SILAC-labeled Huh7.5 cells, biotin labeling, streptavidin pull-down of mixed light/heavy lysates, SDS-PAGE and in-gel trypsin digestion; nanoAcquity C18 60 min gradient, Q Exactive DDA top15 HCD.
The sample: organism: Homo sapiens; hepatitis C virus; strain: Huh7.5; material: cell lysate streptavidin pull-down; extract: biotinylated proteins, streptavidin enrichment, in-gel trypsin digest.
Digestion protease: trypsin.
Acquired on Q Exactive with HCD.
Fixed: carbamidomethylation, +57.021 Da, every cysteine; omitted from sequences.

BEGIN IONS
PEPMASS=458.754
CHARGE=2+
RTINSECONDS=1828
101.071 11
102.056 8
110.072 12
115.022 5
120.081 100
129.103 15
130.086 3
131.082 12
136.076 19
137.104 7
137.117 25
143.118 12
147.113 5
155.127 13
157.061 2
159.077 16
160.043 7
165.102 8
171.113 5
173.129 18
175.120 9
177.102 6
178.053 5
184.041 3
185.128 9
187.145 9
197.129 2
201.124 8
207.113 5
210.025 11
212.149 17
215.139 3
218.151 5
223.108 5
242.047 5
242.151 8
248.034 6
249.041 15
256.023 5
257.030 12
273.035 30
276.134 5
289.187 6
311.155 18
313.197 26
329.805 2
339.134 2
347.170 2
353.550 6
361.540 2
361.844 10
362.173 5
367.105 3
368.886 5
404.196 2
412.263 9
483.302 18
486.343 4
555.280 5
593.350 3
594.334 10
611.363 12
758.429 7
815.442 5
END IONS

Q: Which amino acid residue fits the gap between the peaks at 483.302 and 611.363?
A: For a gap of 128.061, the match is glutamine (Q), with residue mass 128.059.

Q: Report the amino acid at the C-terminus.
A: The residue is lysine (K).

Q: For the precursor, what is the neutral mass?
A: 915.493 Da, the result of (m/z minus 1.00728) times 2.

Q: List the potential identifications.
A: TGFQAVTGK[+8.0142] (secure, 99%)

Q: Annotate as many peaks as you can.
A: 101.071 imm(Q) | 120.081 imm(F) | 131.082 a2 | 137.117 y1-18 | 155.127 y1 | 159.077 b2 | 212.149 y2 | 313.197 y3 | 347.170 internal FQA | 404.196 internal GFQA | 412.263 y4 | 483.302 y5 | 593.350 y6-18 | 594.334 y6-17 | 611.363 y6 | 758.429 y7 | 815.442 y8